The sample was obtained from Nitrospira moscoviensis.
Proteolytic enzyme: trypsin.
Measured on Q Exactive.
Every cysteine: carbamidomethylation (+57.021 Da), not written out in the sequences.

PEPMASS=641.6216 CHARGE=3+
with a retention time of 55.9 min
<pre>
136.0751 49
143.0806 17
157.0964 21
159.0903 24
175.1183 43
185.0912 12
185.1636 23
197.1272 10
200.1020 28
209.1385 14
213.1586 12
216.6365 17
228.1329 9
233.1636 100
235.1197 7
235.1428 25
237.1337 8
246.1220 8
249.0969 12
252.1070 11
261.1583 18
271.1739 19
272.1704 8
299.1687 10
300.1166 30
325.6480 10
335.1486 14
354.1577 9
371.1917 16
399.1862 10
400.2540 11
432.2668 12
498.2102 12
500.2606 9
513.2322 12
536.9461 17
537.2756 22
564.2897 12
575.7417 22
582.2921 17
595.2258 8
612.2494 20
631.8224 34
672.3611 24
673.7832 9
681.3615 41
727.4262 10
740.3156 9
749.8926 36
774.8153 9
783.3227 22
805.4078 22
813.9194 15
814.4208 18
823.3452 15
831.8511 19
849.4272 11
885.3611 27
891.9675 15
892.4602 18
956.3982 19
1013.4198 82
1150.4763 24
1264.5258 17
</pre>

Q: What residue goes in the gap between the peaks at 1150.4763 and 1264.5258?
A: The observed gap, 114.0495, agrees with the residue mass of asparagine (N), 114.0429.

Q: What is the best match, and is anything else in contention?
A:
1. FLPSDVNHGASWNYCR (0.99)

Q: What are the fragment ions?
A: 136.0751 imm. Y | 157.0964 int(PS-CO) | 159.0903 imm. W | 175.1183 y1 | 185.0912 int(PS) | 233.1636 a2 | 252.1070 int(NH) | 261.1583 b2 | 300.1166 int(PSD) | 335.1486 y2 | 399.1862 int(PSDV) | 498.2102 y3 | 575.7417 y9++ | 595.2258 y4-NH3 | 612.2494 y4 | 673.7832 y11-NH3++ | 774.8153 y13-NH3++ | 783.3227 y13++ | 823.3452 y14-NH3++ | 831.8511 y14++ | 885.3611 y6 | 956.3982 y7 | 1013.4198 y8 | 1150.4763 y9 | 1264.5258 y10